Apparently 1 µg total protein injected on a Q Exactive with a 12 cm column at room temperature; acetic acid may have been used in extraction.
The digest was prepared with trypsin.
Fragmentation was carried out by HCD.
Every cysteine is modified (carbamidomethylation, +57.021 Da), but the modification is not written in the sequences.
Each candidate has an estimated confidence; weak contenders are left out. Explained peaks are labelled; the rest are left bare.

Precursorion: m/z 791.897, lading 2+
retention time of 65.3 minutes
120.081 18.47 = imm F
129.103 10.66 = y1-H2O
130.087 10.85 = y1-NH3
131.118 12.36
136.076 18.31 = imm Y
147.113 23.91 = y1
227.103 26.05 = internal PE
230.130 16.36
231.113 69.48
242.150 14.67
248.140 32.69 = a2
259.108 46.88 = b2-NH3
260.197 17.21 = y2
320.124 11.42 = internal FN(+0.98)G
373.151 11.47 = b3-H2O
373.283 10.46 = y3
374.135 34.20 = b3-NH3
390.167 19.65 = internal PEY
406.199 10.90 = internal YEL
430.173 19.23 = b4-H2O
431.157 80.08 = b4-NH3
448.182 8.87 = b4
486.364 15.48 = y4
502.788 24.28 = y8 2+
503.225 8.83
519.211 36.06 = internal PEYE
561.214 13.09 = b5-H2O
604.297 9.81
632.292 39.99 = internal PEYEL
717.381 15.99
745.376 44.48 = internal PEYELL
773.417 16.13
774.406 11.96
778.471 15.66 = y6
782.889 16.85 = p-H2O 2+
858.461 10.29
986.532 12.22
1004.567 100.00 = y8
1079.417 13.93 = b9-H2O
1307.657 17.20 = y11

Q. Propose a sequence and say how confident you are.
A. QFN(+0.98)GMPEYELLIK 0.99

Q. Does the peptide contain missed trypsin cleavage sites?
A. It has none.

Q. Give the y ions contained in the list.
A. y1, y2, y3, y4, y6, y8 and y11.